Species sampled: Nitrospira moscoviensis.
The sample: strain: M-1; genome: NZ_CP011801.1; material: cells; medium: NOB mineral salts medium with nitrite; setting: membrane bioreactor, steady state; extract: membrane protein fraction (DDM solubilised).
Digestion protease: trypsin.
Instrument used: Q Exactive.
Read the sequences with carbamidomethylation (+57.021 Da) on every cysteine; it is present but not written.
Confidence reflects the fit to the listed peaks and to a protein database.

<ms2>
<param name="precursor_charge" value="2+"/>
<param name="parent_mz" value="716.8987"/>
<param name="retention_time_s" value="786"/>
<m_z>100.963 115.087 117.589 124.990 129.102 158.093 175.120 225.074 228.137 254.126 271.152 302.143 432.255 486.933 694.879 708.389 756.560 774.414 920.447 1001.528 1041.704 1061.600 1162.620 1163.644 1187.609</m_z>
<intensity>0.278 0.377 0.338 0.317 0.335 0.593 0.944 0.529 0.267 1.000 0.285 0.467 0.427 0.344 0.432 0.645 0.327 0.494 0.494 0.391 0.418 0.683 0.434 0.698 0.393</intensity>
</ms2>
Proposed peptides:
1. NRTTTTVVQLSGR (prob. 0.90)
Mods: none
Theoretical neutral mass: 1431.7794 Da
Mass error: +2.4 ppm
Explained intensity: 53%
Bond coverage: 5 of 12
Protein: Putative VacJ-like lipoprotein (NITMOv2_4549, A0A0K2GJ00)
Neutral mass: 1431.783 Da
Residues the ladder does not order: N1-R2, T4-V7, V8-Q9, L10-G12
Peak identities: 254.126 is b2-NH3, 175.120 is y1, 1061.600 is y10, 708.389 is prec-NH3++, 158.093 is y1-NH3, 774.414 is b7, 302.143 is y3-NH3, 1162.620 is y11, 432.255 is y4, 1001.528 is b9, 271.152 is b2